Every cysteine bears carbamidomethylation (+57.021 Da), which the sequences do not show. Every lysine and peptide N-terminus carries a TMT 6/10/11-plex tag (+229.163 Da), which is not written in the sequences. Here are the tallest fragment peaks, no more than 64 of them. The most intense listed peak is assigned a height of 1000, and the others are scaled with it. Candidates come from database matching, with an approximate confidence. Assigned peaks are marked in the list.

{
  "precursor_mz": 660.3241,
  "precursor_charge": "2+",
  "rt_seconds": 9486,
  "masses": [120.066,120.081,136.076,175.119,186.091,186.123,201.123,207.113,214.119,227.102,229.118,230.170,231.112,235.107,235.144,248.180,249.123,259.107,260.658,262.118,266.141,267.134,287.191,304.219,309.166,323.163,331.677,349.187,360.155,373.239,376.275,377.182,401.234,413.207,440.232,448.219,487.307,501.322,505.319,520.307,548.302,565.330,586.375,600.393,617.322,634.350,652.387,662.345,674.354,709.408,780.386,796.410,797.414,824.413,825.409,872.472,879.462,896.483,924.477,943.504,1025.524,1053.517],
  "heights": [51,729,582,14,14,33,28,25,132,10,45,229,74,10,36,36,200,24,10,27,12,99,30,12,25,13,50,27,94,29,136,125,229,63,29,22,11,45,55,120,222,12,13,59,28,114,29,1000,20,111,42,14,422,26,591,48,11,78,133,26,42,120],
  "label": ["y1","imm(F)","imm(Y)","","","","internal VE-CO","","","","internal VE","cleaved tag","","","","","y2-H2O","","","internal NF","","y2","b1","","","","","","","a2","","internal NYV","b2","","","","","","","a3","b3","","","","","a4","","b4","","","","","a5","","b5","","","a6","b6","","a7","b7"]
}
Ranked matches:
1) GNFNYVEFT - 0.99
PTMs: only the fixed ones; Elemental formula: C59[13C]4H87N12[15N]O18; Monoisotopic mass: 1318.6397 Da; Matched intensity: 78%; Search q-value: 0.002; Source protein: Myosin regulatory light polypeptide 9 (MYL9, P24844); Location: 152-160; Organism: Homo sapiens; Measured neutral mass: 1318.634 Da; Peptide ends: one end was not made by the enzyme; Order not shown by the fragments: none

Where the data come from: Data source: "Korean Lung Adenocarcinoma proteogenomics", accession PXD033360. The specimen is from Homo sapiens. Conditions of this sample: material: lung tissue; clinical group: never-smoker lung adenocarcinoma without EGFR or ALK alteration; extract: tryptic peptides, high-pH reversed-phase fraction, global proteome; fraction: 10. The enzyme used for digestion was trypsin. MS/MS on Q Exactive, fragmentation by HCD.